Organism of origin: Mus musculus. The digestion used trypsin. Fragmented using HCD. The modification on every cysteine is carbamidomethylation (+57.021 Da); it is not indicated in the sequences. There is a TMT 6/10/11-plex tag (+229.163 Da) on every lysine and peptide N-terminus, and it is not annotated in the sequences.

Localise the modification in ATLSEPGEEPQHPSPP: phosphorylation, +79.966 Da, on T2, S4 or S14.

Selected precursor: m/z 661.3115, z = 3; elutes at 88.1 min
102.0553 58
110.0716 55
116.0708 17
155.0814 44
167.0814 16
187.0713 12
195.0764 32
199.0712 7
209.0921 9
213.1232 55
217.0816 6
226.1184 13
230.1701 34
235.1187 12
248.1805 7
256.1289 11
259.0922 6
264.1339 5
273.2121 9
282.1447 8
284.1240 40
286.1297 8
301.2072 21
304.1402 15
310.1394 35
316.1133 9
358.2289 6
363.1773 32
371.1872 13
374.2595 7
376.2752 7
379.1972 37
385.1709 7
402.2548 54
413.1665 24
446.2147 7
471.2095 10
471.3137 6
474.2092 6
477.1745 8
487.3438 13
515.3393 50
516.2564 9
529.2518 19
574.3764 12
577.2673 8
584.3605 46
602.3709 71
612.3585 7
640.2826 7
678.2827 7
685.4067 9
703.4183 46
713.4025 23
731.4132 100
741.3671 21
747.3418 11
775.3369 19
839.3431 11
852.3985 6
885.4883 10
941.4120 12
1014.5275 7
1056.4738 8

When tested against b4 at 602.3709, b5 at 731.4132 and y7 at 839.3431, the placement at S14 holds and the placement at S4 does not. S14, not T2, is consistent with b2 at 402.2548, b4 at 602.3709 and b5 at 731.4132. The answer is S14, corresponding to ATLSEPGEEPQHPS[Phospho]PP.

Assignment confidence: 0.99
Peak identities:
ion	m/z
y1	116.0708
y2	213.1232
y4	477.1745
y7	839.3431
b1	301.2072
b2	402.2548
b3	515.3393
b4	602.3709
b5	731.4132
b7	885.4883
b8	1014.5275
y3-H3PO4	282.1447
y4-H3PO4	379.1972
y5-H3PO4	516.2564
y7-H3PO4	741.3671
y7-H3PO4^2	371.1872
y10-H3PO4	1056.4738
y11-H3PO4^2	577.2673
b4-H2O	584.3605
b5-H2O	713.4025
a1	273.2121
a2	374.2595
a3	487.3438
a4	574.3764
a5	703.4183
PG internal	155.0814
GE internal	187.0713
SE-H2O internal	199.0712
SE internal	217.0816
PQ internal	226.1184
HP internal	235.1187
EE internal	259.0922
EPG internal	284.1240
GEE internal	316.1133
PQH internal	363.1773
EPGE internal	413.1665
E immonium	102.0553
H immonium	110.0716
intact tag	230.1701